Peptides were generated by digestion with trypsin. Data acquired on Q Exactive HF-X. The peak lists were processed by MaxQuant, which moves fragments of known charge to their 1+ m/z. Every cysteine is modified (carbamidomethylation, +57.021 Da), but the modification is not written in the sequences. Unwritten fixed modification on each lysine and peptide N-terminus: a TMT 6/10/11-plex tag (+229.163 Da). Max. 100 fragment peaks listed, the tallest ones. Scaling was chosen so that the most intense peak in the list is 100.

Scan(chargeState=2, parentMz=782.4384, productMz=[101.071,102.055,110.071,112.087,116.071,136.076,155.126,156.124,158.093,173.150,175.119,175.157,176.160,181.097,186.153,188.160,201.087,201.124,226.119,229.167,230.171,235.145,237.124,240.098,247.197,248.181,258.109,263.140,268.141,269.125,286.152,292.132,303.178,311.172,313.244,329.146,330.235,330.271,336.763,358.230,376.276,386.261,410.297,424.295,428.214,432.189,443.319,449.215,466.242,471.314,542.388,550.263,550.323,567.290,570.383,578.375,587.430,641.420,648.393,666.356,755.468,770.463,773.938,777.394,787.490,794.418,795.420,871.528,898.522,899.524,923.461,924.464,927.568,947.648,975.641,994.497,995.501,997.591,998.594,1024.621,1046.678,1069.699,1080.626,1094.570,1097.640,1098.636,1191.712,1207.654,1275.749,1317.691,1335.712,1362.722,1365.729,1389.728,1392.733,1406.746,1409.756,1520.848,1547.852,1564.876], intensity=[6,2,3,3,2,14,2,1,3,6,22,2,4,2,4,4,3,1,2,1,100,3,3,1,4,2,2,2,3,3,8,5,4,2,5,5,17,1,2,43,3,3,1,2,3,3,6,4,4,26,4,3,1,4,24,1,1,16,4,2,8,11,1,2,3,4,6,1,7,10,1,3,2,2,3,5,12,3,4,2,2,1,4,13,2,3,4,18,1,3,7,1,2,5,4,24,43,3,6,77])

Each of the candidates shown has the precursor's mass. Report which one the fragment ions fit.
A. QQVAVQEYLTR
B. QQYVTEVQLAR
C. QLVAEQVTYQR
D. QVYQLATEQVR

C, which is QLVAEQVTYQR.

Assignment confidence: 0.99
Peak identities: whole tag = 230.171, b1 = 358.230, b2 = 471.314, b3 = 570.383, y1 = 175.119, a1 = 330.235, b4 = 641.420, imm Y = 136.076, b5 = 770.463, y2-NH3 = 286.152, b6 = 898.522, a2 = 443.319, imm Q = 101.071, internal AEQ = 329.146, y8 = 994.497, y4 = 567.290, y6 = 794.418, y3 = 466.242, y2 = 303.178, b8-H2O = 1080.626, y3-NH3 = 449.215, a3 = 542.388, b8 = 1098.636, y1-NH3 = 158.093, imm R-NH3 = 112.087, b7 = 997.591, internal VAEQ = 428.214, y4-NH3 = 550.263, imm E = 102.055, y6-NH3 = 777.394, y5 = 666.356, y7 = 923.461